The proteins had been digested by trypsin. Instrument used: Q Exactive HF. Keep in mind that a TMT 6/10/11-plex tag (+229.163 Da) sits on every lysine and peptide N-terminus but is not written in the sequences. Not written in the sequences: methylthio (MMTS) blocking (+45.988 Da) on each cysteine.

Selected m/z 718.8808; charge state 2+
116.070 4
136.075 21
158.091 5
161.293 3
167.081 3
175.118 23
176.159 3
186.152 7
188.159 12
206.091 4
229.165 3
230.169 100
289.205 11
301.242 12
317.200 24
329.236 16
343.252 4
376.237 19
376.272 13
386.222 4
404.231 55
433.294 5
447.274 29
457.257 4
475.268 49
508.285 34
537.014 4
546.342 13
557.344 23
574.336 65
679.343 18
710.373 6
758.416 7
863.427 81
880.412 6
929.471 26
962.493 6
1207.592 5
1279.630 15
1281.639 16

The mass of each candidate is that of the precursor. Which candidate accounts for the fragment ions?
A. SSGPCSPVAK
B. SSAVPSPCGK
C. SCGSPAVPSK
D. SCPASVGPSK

(B)

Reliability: high
Peak identities: 230.17 is intact tag; 289.21 is a1; 317.20 is b1; 376.24 is a2; 376.27 is y1; 386.22 is b2-18; 404.23 is b2; 433.29 is y2; 447.27 is a3; 457.26 is b3-18; 475.27 is b3; 546.34 is a4; 574.34 is b4; 679.34 is y4; 710.37 is prec-17^2; 758.42 is b6; 863.43 is y6; 962.49 is y7